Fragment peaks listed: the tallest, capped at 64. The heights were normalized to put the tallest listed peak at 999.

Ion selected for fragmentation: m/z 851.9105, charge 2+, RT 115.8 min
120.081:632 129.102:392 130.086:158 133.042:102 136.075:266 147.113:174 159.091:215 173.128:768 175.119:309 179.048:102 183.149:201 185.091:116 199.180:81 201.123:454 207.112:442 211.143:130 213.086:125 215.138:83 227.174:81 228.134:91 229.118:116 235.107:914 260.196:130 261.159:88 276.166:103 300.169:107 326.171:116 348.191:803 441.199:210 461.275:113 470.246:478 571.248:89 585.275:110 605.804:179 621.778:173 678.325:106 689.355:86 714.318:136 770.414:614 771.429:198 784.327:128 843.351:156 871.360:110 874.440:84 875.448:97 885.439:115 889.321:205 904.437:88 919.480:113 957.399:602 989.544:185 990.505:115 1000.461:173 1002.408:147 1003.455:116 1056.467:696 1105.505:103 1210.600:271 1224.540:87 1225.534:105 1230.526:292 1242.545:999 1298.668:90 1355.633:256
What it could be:
#1 SFLIWVNEEDH[Carbamidomethyl]TR | high
Molecular formula: C76H111N21O24
Monoisotopic mass: 1701.8111 Da
Explained intensity: 52%
Bond coverage: 11 of 12
Protein: Creatine kinase U-type, mitochondrial (Ckmt1, P30275)
Position in protein: 258-270
Taxon: Mus musculus
Stretches of unproven order: S1-F2
Ions assigned:
120.081 immonium F
159.091 immonium W
175.119 y1
199.180 int. LI-28
207.112 a2
227.174 int. LI
235.107 b2
261.159 int. FL
276.166 y2
300.169 int. IW
348.191 b3
461.275 b4
470.246 y3
585.275 y4
621.778 y9^2+
678.325 y10^2+
714.318 y5
843.351 y6
957.399 y7
1056.467 y8
1224.540 y9-18
1225.534 y9-18 isotope
1242.545 y9
1355.633 y10

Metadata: The sample was taken from Mus musculus. Conditions of this sample: genotype: wild type. The proteins underwent trypsin digestion. Fragmentation was carried out by HCD, with Q Exactive Plus as the instrument.